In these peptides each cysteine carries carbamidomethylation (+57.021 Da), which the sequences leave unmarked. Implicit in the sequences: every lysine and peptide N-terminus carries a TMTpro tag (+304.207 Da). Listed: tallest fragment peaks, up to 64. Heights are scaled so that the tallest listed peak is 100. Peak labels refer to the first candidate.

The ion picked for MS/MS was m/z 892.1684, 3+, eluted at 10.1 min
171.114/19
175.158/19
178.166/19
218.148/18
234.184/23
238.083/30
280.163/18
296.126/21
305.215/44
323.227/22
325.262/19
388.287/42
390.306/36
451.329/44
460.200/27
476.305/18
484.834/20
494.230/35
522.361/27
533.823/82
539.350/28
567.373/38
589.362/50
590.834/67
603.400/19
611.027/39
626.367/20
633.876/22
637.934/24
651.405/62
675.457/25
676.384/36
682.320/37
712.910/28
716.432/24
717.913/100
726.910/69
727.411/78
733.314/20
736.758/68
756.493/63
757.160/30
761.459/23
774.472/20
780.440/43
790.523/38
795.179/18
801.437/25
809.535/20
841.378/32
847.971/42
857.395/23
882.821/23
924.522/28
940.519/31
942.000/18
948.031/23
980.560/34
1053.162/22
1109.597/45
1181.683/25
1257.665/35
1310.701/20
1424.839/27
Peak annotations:
  305.215 tag ion
  451.329 y1
  476.305 b3(2+)
  522.361 y2
  533.823 b4(2+)
  651.405 y3
  676.384 b7(2+)
  717.913 b8-18(2+)
  726.910 b8(2+)
  727.411 b8(2+) 13C
  780.440 y4
  847.971 b10(2+)
  948.031 b12(2+)
  980.560 y6
  1109.597 y7
  1181.683 b5
Likeliest peptide: KVDDDLGTIESLEEAK, 99%
Chemical formula: C98[13C]21H199N21[15N]6O40
Calculated monoisotopic mass: 2673.4894 Da
Precursor error: -2.3 ppm
Explained intensity: 36%
Cleavages seen: 11 of 15
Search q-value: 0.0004
Source protein: Myosin-10 (MYH10, P35580)
Location: 1379-1394
Measured neutral mass: 2673.483 Da
Order taken from the database: K1-D3, L6-G7, S11-L12

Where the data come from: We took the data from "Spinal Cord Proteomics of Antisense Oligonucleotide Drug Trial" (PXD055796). Taxonomy: Homo sapiens. Experimental condition: run type: fraction series; material: spinal cord tissue; extract: high-pH reversed-phase peptide fraction; fraction: 58. Protease: trypsin. These are HCD spectra acquired on Orbitrap Astral.